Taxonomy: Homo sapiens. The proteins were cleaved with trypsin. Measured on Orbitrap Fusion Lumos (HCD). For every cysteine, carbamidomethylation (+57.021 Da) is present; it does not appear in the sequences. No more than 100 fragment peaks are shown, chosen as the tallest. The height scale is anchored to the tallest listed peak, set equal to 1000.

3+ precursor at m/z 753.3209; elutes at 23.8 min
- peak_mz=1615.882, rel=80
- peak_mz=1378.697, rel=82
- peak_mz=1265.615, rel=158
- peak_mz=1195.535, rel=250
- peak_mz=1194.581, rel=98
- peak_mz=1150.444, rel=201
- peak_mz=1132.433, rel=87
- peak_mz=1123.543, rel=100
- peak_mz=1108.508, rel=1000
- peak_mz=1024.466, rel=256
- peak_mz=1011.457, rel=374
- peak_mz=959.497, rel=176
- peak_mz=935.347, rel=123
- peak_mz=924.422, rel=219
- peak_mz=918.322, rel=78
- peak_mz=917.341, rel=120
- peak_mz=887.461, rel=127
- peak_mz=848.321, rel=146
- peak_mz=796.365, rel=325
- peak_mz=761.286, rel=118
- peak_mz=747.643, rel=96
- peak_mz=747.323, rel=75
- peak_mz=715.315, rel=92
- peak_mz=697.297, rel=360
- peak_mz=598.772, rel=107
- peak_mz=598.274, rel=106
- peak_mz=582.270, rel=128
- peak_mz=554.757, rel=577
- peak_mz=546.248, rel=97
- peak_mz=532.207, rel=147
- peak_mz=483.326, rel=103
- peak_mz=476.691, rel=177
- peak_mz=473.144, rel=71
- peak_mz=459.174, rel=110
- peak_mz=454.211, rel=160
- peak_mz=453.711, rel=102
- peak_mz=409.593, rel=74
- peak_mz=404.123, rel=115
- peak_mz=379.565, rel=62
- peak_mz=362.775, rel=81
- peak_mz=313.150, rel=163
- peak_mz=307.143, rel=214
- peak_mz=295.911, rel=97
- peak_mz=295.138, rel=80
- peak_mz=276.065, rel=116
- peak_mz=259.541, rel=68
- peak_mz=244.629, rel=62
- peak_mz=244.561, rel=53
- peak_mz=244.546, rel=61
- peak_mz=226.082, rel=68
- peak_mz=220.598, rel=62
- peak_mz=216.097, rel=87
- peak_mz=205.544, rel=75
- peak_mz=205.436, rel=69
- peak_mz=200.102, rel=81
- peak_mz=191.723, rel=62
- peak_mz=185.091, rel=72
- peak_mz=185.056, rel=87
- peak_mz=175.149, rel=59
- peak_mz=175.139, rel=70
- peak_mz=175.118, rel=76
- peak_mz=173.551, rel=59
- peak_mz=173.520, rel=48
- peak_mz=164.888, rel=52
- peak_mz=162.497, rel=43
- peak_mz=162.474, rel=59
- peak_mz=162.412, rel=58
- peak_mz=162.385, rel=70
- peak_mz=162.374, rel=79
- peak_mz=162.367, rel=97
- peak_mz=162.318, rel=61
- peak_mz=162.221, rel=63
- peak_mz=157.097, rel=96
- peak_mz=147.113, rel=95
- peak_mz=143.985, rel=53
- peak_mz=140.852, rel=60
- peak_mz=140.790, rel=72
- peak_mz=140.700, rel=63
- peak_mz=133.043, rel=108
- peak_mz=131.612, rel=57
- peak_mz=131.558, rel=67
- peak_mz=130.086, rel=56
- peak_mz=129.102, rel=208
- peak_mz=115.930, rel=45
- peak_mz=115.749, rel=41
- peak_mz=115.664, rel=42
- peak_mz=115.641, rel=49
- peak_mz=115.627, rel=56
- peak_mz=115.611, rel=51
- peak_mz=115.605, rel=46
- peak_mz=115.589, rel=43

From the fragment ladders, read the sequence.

The precursor at m/z 753.3209 with charge 3+ has a neutral mass of 2256.941 Da.

y series, C-terminal end first, starting from the mass of water plus a proton (19.018):
y1 147.113: +128.095 = K
y2 307.143: +160.030 = C(+57.02)
y3 454.211: +147.068 = F
y4 582.270: +128.059 = Q
y5 697.297: +115.027 = D
y6 796.365: +99.068 = V
y7 924.422: +128.057 = Q
y8 1011.457: +87.035 = S
y9 1108.508: +97.051 = P
y10 1195.535: +87.027 = S
Beyond the last y ion, up to the whole peptide (MH+): 1062.41 = an open gap

Here is the b series, read from the N-terminus and starting from a proton (1.007):
b2 276.065: +275.058 = possibly C(+57.02) + D (order not shown)
b3 404.123: +128.058 = Q
b 761.286: +357.163 = an open gap
b 848.321: +87.035 = S
b 935.347: +87.026 = S
b 1150.444: +215.097 = possibly N + T, or Q + S (order not shown)

Across the two ladders, b 935.347 to the complement of y 1195.535: 128.07 = Q

These steps get as far as <gap 275.058>Q<gap 357.163>SSQSPSQVDQFCK, leaving the gaps open.

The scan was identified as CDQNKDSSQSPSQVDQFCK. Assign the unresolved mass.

The gap of 275.058 is C[Carbamidomethyl]D, calculated 275.058.
The gap of 357.163 is NKD, calculated 357.165.
Whole peptide: calculated 2256.938 Da, measured 2256.941.

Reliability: secure
Labelled peaks: y1 at 147.113, y2 at 307.143, y3 at 454.211, y4 at 582.270, y5 at 697.297, y6 at 796.365, y7 at 924.422, y8 at 1011.457, y9 at 1108.508, y9++ at 554.757, y10 at 1195.535, y10++ at 598.274, b2 at 276.065, b3 at 404.123, b6 at 761.286, b7 at 848.321, b8 at 935.347, b9++ at 532.207, b10 at 1150.444, y1-H2O at 129.102, y1-NH3 at 130.086, y7-H2O++ at 453.711, y9-NH3++ at 546.248, b8-H2O at 917.341, b8-NH3 at 918.322, b8-H2O++ at 459.174, b10-H2O at 1132.433, a1 at 133.043, precursor-NH3+++ at 747.643, SP-CO internal at 157.097, SP internal at 185.091, SQ internal at 216.097, QSP-H2O internal at 295.138, QSP internal at 313.150, y10++ 13C at 598.772